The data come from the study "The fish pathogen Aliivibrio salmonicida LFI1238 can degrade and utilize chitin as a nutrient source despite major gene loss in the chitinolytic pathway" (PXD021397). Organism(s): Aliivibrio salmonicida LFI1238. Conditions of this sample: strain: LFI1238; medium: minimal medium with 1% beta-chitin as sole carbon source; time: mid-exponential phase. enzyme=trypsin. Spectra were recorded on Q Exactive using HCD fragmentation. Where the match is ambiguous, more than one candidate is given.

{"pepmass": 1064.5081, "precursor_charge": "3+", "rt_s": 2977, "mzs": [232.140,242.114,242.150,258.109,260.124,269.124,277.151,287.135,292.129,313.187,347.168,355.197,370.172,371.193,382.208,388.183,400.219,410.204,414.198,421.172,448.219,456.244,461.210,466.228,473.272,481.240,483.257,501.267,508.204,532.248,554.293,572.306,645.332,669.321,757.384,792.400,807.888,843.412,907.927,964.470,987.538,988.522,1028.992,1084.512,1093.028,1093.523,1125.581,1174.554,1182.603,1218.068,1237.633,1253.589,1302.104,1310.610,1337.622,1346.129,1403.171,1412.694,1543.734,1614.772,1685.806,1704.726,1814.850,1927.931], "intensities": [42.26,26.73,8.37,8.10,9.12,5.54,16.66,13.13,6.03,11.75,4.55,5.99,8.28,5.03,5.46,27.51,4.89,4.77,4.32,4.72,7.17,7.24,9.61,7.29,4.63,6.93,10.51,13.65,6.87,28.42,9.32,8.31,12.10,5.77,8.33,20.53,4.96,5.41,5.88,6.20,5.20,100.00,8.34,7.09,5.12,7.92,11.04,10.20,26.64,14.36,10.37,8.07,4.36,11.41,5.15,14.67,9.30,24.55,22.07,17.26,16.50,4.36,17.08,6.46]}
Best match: no reliable match
Precursor neutral mass: 3190.502 Da